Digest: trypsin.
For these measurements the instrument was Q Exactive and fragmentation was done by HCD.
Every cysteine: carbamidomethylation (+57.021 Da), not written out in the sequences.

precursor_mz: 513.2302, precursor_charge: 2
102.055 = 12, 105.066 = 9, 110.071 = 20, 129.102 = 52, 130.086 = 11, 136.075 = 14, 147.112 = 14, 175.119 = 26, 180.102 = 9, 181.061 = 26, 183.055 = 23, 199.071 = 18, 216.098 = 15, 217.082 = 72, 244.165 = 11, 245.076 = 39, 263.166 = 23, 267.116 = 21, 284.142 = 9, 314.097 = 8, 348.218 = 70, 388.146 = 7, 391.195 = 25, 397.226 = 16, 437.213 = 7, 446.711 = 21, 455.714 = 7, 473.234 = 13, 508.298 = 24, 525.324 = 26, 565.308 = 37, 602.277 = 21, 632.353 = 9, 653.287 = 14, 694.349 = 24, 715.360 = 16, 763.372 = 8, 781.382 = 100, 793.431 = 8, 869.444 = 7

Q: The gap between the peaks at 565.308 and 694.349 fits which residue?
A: The gap is 129.041, which matches glutamate (E), residue mass 129.043.

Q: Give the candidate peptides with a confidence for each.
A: DESEFRDK
Probability: 99%

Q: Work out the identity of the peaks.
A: 102.055 is Imm-E, 129.102 is y1-18, 130.086 is y1-17, 147.112 is y1, 217.082 is a2, 245.076 is b2, 314.097 is b3-18, 391.195 is y6^2+, 446.711 is y7-18^2+, 455.714 is y7^2+, 565.308 is y4, 694.349 is y5, 763.372 is y6-18, 781.382 is y6

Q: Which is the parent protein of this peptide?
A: Integrin alpha-V (ITGAV, P06756), residues 574 to 581.

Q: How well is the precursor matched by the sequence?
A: From the calculated m/z, 513.2304, an error of -0.3 ppm follows.

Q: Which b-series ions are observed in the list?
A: b2.

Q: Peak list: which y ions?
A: y1, y4, y5, y6 and y7.